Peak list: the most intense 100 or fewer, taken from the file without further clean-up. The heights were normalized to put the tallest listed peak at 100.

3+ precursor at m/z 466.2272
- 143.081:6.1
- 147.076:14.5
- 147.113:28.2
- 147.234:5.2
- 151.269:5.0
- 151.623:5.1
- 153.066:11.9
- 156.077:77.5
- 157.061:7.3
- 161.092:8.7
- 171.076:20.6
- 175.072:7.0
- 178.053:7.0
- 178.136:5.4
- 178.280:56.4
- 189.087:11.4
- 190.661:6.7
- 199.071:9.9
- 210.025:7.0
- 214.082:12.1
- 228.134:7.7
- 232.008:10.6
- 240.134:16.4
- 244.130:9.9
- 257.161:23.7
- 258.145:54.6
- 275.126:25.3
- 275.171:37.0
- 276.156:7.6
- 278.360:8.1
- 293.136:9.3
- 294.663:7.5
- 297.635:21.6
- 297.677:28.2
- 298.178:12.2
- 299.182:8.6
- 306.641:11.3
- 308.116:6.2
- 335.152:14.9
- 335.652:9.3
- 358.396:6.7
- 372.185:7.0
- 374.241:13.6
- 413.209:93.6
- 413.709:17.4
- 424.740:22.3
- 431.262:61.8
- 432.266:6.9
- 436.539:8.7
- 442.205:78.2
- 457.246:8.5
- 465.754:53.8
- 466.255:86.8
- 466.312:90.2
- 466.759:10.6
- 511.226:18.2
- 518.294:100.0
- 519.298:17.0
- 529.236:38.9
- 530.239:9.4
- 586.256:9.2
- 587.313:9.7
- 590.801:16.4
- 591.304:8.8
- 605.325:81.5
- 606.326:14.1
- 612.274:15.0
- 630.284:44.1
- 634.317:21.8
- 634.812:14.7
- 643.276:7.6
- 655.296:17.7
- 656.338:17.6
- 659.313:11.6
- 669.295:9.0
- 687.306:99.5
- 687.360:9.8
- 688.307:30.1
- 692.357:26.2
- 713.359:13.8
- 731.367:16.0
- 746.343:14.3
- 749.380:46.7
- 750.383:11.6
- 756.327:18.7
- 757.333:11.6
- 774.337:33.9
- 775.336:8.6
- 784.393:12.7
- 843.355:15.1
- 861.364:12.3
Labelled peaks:
147.113  y1
275.171  y2
374.241  y3
431.262  y4
518.294  y5
605.325  y6
692.357  y7
749.380  y8
590.801  y12(2+)
634.317  y13(2+)
257.161  y2-H2O
258.145  y2-NH3
587.313  y6-H2O
731.367  y8-H2O
199.071  b2-H2O
442.205  b4-H2O
529.236  b5-H2O
630.284  b6-H2O
687.306  b7-H2O
774.337  b8-H2O
861.364  b9-H2O
189.087  a2
147.076  int SS-CO
157.061  int SS-H2O
175.072  int SS
228.134  int VQ
244.130  int SGV
372.185  int SGVQ
432.266  y4+i
519.298  y5+i
530.239  b5-H2O+i
591.304  y12(2+)+i
606.326  y6+i
634.812  y13(2+)+i
688.307  b7-H2O+i
750.383  y8+i
775.336  b8-H2O+i
Best candidate: ESSRSTGSSSGVQK
How sure: 99%
Modified residues: none
Error: +0.6 ppm
Backbone bonds with an ion: 10 of 13
Protein match: DNA polymerase kappa (POLK, Q9UBT6)
Taxon: Homo sapiens
Order taken from the database: S3-T6

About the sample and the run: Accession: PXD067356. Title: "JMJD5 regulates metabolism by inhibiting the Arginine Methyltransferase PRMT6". The study covers Homo sapiens and Mus musculus. The digesting enzyme was trypsin. Measured on Orbitrap Fusion Lumos (HCD).